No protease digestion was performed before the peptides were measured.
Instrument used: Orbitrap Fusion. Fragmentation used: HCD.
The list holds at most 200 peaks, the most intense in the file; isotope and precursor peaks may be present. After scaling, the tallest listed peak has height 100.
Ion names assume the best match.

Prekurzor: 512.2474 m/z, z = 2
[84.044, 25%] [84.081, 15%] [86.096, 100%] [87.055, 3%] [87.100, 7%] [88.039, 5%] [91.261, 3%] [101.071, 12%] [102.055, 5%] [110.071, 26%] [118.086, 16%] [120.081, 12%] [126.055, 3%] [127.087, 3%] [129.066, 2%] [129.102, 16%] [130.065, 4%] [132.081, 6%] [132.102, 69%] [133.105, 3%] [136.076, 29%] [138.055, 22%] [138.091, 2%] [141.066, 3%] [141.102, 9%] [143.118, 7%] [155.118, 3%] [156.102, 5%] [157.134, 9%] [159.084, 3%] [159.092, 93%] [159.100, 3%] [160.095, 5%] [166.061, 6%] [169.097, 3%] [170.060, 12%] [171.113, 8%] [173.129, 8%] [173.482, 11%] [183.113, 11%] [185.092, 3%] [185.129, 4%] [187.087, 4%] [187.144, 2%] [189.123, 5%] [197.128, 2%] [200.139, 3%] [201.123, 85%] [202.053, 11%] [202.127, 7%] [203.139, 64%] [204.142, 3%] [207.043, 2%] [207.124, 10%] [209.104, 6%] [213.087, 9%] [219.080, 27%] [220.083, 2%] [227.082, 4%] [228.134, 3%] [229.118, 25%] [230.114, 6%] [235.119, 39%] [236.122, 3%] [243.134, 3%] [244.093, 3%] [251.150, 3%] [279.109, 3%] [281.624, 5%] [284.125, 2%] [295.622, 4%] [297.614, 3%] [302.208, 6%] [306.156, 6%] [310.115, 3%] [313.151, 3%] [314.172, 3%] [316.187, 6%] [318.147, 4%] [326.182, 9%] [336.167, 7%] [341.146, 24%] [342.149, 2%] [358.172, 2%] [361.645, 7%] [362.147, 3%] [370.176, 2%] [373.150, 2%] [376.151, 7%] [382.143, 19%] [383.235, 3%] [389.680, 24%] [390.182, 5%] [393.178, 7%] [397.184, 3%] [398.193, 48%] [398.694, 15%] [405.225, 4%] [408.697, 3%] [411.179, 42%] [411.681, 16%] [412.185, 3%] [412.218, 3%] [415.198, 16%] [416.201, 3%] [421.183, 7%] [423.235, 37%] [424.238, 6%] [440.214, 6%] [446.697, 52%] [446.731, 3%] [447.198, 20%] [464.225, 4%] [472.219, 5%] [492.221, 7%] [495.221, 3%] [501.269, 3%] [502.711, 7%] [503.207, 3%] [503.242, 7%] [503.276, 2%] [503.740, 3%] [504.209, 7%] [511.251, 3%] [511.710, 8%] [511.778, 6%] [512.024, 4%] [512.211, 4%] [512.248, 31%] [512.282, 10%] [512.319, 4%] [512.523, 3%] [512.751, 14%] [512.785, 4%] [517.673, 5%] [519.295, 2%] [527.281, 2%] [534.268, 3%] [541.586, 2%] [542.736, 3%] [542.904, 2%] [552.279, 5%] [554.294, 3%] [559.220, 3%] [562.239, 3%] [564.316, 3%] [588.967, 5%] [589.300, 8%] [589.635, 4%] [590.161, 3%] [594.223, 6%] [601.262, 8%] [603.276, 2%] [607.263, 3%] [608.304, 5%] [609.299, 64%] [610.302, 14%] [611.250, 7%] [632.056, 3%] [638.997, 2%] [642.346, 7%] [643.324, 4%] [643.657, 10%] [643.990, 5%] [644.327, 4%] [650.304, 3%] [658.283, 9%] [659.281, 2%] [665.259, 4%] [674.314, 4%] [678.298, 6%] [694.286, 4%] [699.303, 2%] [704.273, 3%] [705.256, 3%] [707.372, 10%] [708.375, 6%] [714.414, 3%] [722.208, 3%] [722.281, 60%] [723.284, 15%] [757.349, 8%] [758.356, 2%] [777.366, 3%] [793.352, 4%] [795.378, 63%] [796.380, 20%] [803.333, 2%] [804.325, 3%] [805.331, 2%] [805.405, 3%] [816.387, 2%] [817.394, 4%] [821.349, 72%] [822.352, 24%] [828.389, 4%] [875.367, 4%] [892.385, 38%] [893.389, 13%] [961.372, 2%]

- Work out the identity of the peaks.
  118.09 → y1
189.12 → y2
326.18 → y3
423.24 → y4
552.28 → y5
609.30 → y6
795.38 → y7
398.19 → y7²⁺
229.12 → b2
415.20 → b3
472.22 → b4
601.26 → b5
171.11 → y2-H2O
405.23 → y4-H2O
534.27 → y5-H2O
777.37 → y7-H2O
397.18 → b3-H2O
88.04 → a1
201.12 → a2
503.24 → p-H2O²⁺
512.25 → p²⁺
284.13 → internal GEP
306.16 → internal PHA
373.15 → internal WGE
421.18 → internal GEPH
84.04 → immonium E-H2O
86.10 → immonium L/I
102.06 → immonium E
110.07 → immonium H
159.09 → immonium W
87.10 → immonium L/I M+1
160.10 → immonium W M+1
202.13 → a2 M+1
398.69 → y7²⁺ M+1
416.20 → b3 M+1
424.24 → y4 M+1
503.74 → p-H2O²⁺ M+1
610.30 → y6 M+1
796.38 → y7 M+1

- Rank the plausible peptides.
  DLWGEPHAV, almost certain, 99%